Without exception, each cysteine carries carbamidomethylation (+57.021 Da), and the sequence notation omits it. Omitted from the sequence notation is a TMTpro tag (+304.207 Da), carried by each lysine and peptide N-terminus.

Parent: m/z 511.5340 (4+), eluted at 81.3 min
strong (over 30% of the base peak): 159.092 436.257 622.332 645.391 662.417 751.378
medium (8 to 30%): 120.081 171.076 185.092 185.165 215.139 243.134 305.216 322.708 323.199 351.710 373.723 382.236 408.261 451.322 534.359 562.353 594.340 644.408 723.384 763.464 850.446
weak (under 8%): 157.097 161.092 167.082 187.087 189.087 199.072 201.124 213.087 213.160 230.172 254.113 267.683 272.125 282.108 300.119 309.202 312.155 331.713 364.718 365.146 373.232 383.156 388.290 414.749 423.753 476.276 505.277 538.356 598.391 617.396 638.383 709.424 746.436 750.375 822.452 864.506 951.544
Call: MWEVLESTTQT(-18.01)K
Confidence in the match: 0.90
Alternative assignments: none close
PTMs: dehydration on T11; Elemental formula: C79[13C]14H149N17[15N]4O27S; Monoisotopic mass: 2042.1004 Da; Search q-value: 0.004; From protein: Spectrin beta chain, non-erythrocytic 1 (SPTBN1, Q01082); Location: 1361-1372; Precursor neutral mass: 2042.107 Da; Order not shown by the fragments: L5-E6
Labelled peaks: 159.09 [immonium W], 161.09 [internal ST-28], 171.08 [internal ST-18], 185.17 [internal VL-28], 189.09 [internal ST], 213.16 [internal VL], 215.14 [internal LE-28], 243.13 [internal LE], 267.68 [y2^2], 305.22 [cleaved tag], 322.71 [y3-18^2], 323.20 [y3-17^2], 331.71 [y3^2], 373.23 [y4-18^2], 373.72 [y4-17^2], 382.24 [y4^2], 408.26 [a1], 423.75 [y5-18^2], 436.26 [b1], 451.32 [y1], 476.28 [y6^2], 534.36 [y2], 594.34 [a2], 622.33 [b2], 644.41 [y3-18], 645.39 [y3-17], 662.42 [y3], 723.38 [a3], 746.44 [y4-17], 751.38 [b3], 763.46 [y4], 822.45 [a4], 850.45 [b4], 864.51 [y5], 951.54 [y6]

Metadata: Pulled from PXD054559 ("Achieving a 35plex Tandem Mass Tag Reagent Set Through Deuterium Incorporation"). This one is from Homo sapiens. Recorded for this sample: material: cells. Cleavage enzyme: trypsin. Peptides were fragmented with HCD.